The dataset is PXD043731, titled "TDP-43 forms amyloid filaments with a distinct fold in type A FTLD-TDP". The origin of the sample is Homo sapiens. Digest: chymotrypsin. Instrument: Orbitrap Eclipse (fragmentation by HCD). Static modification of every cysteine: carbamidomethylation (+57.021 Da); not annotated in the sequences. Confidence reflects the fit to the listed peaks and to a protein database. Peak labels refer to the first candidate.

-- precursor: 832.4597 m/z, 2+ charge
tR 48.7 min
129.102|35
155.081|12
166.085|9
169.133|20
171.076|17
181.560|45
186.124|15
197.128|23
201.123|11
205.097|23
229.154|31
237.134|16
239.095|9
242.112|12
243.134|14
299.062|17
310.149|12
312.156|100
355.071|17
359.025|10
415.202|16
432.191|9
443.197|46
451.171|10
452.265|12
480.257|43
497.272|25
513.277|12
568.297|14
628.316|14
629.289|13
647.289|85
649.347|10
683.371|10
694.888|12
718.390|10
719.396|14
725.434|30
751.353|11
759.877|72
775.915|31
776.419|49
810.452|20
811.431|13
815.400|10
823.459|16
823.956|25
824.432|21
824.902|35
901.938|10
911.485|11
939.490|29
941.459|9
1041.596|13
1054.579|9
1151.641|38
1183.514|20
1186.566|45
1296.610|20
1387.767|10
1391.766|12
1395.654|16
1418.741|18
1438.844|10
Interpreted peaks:
171.076: b2-H2O
229.154: y2
242.112: b3-H2O
513.277: b5
718.390: b14²⁺
725.434: y7
810.452: b8
823.459: precursor-H2O²⁺
823.956: precursor-NH3²⁺
939.490: b9
1054.579: y10
1151.641: y11
1387.767: y13-NH3
1418.741: b14-NH3
Peptide candidates: {"STAPRPSLEPTRAAPL": 0.90}
PTMs: none | Precursor error: -0.3 ppm | Explained intensity: 20%